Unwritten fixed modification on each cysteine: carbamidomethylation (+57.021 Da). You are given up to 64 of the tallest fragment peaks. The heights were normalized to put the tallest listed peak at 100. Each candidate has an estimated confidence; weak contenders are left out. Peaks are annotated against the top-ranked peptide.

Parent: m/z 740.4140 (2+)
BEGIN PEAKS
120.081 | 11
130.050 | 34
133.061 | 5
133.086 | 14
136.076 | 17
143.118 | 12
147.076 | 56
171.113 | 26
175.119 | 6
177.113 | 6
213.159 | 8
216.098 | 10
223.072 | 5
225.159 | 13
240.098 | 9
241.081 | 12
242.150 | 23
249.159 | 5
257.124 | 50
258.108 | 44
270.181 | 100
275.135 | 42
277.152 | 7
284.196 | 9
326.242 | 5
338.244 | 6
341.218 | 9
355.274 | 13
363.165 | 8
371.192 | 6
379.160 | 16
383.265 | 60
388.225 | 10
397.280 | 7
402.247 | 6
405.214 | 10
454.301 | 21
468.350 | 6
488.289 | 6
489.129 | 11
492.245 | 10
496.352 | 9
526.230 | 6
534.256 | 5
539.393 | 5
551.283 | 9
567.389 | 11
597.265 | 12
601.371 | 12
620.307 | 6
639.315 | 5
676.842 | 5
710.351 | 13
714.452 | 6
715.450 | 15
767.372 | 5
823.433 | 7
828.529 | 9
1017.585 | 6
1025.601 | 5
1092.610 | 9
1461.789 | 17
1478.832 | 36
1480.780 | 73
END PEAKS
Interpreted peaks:
immonium F: 120.081
y1-NH3: 130.050
immonium Y: 136.076
a2: 143.118
y1: 147.076
b2: 171.113
int. LV: 213.159
int. SQ: 216.098
int. LQ: 242.150
int. YL-CO: 249.159
y2-H2O: 257.124
y2-NH3: 258.108
b3: 270.181
y2: 275.135
int. YL: 277.152
int. LVL: 326.242
int. FSQ: 363.165
y3-NH3: 371.192
int. SQY: 379.160
b4: 383.265
int. VLIA: 397.280
int. QYL: 405.214
int. SQYL: 492.245
b5: 496.352
int. FSQY: 526.230
y4-NH3: 534.256
a6: 539.393
y4: 551.283
b6: 567.389
b7: 714.452
b10: 1092.610
First choice: GLVLIAFSQYLQQ (near certain)
Modifications: none
Formula: C70H110N16O19
Theoretical neutral mass: 1478.8133 Da
Error: +0.1 ppm
Explained intensity: 61%
Source protein: Albumin (ALB, P02769)
Location: 45-57
Organism: Bos taurus
Termini: one end was not made by the enzyme
Residues the ladder does not order: G1-L2, S8-Q9

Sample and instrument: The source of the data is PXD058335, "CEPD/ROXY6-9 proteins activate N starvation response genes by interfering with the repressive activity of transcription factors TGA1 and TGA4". This one is from Arabidopsis thaliana. Recorded for this sample: strain: Col-0; material: root; treatment: biotin 150 µM, 1 h; extract: streptavidin pull-down of biotinylated proteins. The digest was prepared with trypsin. Acquisition was done on Q Exactive HF. Fragment m/z values are singly charged equivalents where a charge could be assigned, and as recorded otherwise.